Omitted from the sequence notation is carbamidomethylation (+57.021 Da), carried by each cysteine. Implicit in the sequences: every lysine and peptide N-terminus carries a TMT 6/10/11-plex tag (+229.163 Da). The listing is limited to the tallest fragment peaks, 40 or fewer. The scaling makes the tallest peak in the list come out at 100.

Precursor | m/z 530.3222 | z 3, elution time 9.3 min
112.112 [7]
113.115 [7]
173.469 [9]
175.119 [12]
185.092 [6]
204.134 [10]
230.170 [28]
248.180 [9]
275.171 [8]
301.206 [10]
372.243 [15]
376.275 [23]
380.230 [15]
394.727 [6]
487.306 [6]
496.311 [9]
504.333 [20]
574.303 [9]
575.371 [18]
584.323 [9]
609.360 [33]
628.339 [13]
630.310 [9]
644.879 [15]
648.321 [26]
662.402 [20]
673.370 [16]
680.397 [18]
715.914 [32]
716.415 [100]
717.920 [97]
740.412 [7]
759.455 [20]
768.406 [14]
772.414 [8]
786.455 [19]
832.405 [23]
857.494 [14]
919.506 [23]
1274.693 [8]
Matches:
- AAPEEEKK [90%]
Molecular formula: C62[13C]12H124N13[15N]3O21
Monoisotopic mass: 1587.9441 Da
Explained intensity: 19%
Bonds covered: 4 of 7
Protein's organism: Chaetomium thermophilum
Precursor neutral mass: 1587.945 Da
Order taken from the database: P3-E4, E5-K7
What each peak is:
m/z 376.275: y1
m/z 496.311: y4++
m/z 609.360: y6++
m/z 644.879: y7++
m/z 301.206: b1
m/z 372.243: b2
m/z 487.306: y4-H2O++
m/z 230.170: cleaved tag

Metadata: Sample organism: Thermochaetoides thermophila. The sample: strain: CGMCC 3.17990; material: mycelium; medium: CCM medium; time: 3 days growth; temperature: 30, 50 and 55 °C mixed in one TMT set; fraction: 6. The proteins were cleaved with trypsin. Acquired on Q Exactive Plus with HCD.